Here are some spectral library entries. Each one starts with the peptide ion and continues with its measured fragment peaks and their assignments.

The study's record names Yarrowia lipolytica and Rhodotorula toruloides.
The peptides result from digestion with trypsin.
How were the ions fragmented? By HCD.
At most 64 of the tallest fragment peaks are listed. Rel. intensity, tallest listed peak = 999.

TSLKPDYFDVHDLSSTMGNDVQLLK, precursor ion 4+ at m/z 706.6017
120.080 78 immonium F
129.101 302 y1-H2O
130.085 132 y1-NH3
136.075 68 immonium Y
147.112 183 y1
157.096 79
172.071 82 internal GN
178.325 159
242.186 74 y2-H2O
260.197 115 y2
284.159 70 b3-H2O
373.281 91 y3
426.236 60
501.338 252 y4
509.272 167 y9++
557.260 62
581.617 84
587.622 61
596.953 107
600.407 229 y5
609.296 102
652.317 70 b11++
670.320 126
680.344 72
688.348 238
693.344 99
697.319 98
697.837 74
702.096 61 p-H2O++++
709.831 288 b12++
715.434 266 y6
742.009 68
766.375 401 b13++
800.882 191 b14-H2O++
808.755 58
809.891 439 b14++
829.477 246 y7
835.395 263
844.399 554 b15-H2O++
853.404 192 b15++
869.472 269 y8-NH3
872.916 106
876.903 59
885.918 591
886.492 999 y8
887.508 84
894.924 826 b16-H2O++
903.928 362 b16++
923.463 81
924.473 100
960.444 116 b17-H2O++
969.454 82 b17++
988.960 77 b18-H2O++
996.500 72
997.961 179 b18++
1017.536 221 y9
1067.490 124 b9
1112.505 168 b20++
1162.028 73 b21++
1168.547 109
1226.054 88 b22++
1254.581 115
1255.565 205
1359.603 65
Match probability: 0.99

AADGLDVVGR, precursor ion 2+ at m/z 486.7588
114.066 17
115.086 389 a2
120.080 34
127.086 21
129.102 32
143.081 318 b2
143.117 40 internal GL-CO
145.096 30
155.082 27
158.091 21 y1-NH3
168.654 20
171.112 31 internal GL
173.091 50
175.118 59 y1
175.339 21
178.322 76
185.163 28
186.120 23
187.071 27 internal AD
197.127 40
211.143 34
215.115 27 y2-NH3
215.139 58
223.747 20
225.122 31
226.081 45
228.031 22
232.139 116 y2
243.134 37
244.092 89 internal ADG
258.108 107 b3
268.165 71
286.139 66 internal DGL
311.169 49
315.129 80 b4
325.185 36
329.182 28
331.208 197 y3
343.197 74
346.183 104
355.399 24
357.177 75 internal ADGL
382.206 33
400.220 64
401.164 43 internal DGLD
417.220 177
430.277 248 y4
477.756 26 p-H2O++
500.234 43
506.244 28
516.289 301
543.236 28 b6
545.227 18
545.304 896 y5
629.375 72
658.388 185 y6
678.288 40
686.394 290
715.410 566 y7
799.478 75
812.424 57 y8-H2O
830.437 999 y8
883.469 26 y9-H2O
901.477 91 y9
Match probability: 0.99

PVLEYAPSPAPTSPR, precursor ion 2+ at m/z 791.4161
110.071 28
136.076 14 immonium Y
156.903 11
169.132 155 a2
178.132 13
178.317 63
185.164 19
197.127 173 b2
215.140 12 internal LE-CO
223.154 127
236.165 15
243.133 28 internal LE
250.119 14
251.149 138
272.169 16 y2
310.211 125 b3
359.202 21 y3
372.223 20
406.197 43 internal LEY
411.260 25 a4
439.255 168 b4
455.253 17
477.228 27
510.288 29
531.286 16
542.259 14
557.304 64 y5
560.273 21
574.323 55 a5
602.318 113 b5
628.334 21 y6
645.357 55 a6
663.326 14
665.863 51
673.355 164 b6
690.998 16
712.817 22
722.413 17
725.395 77 y7
812.419 32 y8
857.445 16 b8
909.478 999 y9
928.384 15
929.223 20
929.416 25
980.516 315 y10
1025.528 17 b10
1143.580 235 y11
1272.621 163 y12
1329.729 52
1330.730 295
1385.703 151 y13
Match probability: 0.99